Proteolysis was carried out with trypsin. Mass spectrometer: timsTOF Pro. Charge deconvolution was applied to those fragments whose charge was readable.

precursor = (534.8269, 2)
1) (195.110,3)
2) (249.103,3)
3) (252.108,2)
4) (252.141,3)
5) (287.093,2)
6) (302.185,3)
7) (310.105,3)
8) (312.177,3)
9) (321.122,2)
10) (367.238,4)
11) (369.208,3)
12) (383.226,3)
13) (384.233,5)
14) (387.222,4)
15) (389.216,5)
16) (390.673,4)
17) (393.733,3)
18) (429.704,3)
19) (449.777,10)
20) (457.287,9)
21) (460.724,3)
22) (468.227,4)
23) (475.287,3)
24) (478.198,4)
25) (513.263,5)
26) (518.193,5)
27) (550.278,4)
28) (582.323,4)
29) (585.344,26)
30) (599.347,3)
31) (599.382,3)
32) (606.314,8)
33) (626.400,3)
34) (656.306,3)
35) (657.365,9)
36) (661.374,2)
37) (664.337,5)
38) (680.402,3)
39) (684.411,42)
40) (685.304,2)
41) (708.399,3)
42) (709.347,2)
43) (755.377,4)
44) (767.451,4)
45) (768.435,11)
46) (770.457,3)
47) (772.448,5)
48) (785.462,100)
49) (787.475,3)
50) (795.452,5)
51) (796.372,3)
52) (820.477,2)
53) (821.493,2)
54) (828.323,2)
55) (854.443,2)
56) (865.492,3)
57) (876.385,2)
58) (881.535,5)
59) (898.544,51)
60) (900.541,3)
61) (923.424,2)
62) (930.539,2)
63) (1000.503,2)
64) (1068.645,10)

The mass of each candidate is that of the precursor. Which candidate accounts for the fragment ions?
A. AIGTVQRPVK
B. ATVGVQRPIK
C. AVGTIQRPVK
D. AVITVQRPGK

D, which is AVITVQRPGK.

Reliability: secure
Ions assigned: 785.46 [y7], 898.54 [y8], 684.41 [y6], 585.34 [y5], 768.44 [y7-NH3], 449.78 [y8²⁺], 1068.65 [parent], 457.29 [y4], 384.23 [y7-H2O²⁺], 767.45 [y7-H2O]